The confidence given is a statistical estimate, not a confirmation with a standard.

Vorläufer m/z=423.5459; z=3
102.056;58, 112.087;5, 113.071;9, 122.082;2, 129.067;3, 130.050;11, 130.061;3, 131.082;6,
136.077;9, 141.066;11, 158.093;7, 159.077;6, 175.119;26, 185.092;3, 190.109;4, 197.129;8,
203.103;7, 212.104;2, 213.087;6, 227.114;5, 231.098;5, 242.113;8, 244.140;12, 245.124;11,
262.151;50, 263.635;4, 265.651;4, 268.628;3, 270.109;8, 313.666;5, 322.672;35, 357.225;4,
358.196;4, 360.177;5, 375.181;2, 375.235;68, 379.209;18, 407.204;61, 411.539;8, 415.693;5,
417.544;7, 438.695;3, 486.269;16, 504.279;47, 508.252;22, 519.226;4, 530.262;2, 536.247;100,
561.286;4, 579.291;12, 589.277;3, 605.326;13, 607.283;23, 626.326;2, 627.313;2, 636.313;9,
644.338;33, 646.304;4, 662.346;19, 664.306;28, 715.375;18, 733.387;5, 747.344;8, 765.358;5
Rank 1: RSYEAGTEISR
Confidence: 99%
Modifications: none | Molecular formula: C52H85N17O20 | Monoisotopic mass: 1267.6157 Da | Error: +0.2 ppm | Intensity explained: 88% | Source protein: Gamma-butyrobetaine dioxygenase (BBOX1, O75936) | Residues: 350-360 | Measured neutral mass: 1267.616 Da
Peak labels: 175.119 y1; 262.151 y2; 375.235 y3; 504.279 y4; 605.326 y5; 662.346 y6; 733.387 y7; 244.140 b2; 407.204 b3; 536.247 b4; 268.628 b4++; 607.283 b5; 664.306 b6; 765.358 b7; 158.093 y1-NH3; 245.124 y2-NH3; 357.225 y3-H2O; 486.269 y4-H2O; 644.338 y6-H2O; 322.672 y6-H2O++; 715.375 y7-H2O; 227.114 b2-NH3; 519.226 b4-NH3; 589.277 b5-H2O; 747.344 b7-H2O; 438.695 b8-H2O++; 379.209 a3; 508.252 a4; 579.291 a5; 636.313 a6; 417.544 p-H2O+++; 129.067 internal AG; 131.082 internal GT-CO; 141.066 internal GT-H2O; 159.077 internal GT; 203.103 internal TE-CO; 213.087 internal TE-H2O; 231.098 internal TE; 102.056 Imm-E; 112.087 Imm-R-NH3; 136.077 Imm-Y

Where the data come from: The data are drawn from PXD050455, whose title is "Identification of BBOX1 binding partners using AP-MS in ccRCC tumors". Species sampled: Homo sapiens. Conditions of this sample: material: cell-derived xenograft tumor; extract: HA-agarose immunoprecipitate, tryptic digest. Peptides were generated by digestion with trypsin. Recorded with HCD fragmentation (instrument: Q Exactive HF).